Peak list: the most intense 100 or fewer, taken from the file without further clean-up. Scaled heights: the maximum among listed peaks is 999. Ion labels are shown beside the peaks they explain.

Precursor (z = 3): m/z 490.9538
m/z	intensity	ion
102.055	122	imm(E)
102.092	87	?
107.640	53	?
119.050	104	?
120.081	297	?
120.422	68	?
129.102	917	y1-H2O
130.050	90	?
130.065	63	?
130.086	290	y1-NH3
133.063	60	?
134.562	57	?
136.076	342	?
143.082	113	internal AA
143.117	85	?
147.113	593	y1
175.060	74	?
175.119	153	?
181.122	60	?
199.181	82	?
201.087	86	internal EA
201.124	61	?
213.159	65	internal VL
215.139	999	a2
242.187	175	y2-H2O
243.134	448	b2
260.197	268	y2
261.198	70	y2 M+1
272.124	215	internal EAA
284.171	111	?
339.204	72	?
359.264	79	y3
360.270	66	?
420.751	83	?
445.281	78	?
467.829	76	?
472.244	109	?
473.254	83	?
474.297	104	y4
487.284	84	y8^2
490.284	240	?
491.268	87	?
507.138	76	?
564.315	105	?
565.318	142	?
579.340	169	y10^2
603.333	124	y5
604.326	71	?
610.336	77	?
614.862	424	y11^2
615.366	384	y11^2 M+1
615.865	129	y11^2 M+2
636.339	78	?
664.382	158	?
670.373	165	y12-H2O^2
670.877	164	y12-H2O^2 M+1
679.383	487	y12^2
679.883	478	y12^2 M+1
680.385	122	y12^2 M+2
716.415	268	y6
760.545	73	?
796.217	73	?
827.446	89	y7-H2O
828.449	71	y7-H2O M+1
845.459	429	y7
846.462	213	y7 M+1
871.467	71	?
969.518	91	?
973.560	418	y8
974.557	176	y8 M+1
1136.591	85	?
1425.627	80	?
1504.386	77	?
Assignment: IEAALKELEDVLK (very high, 99%)
Modifications: none; Bond coverage: 11 of 12; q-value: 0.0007; Taxon: Burkholderia thailandensis; Precursor neutral mass: 1469.840 Da

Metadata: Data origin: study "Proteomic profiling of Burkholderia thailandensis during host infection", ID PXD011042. The study's record names Homo sapiens and Burkholderia thailandensis. The study applies BONCAT labelling (azidonorleucine incorporated through an engineered methionyl-tRNA synthetase, then biotin click chemistry and streptavidin enrichment) to Burkholderia thailandensis. It profiles the bacterial proteome during infection of A549 human lung epithelial cells and compares it with bacterial monoculture in LB. Input lysates and enriched eluates were analysed, with three biological replicates per condition for the quantitative comparison. Sample details: extract: total lysate (input); fraction: gel band 9. The proteins were cleaved with trypsin. Analysis was carried out on Q Exactive.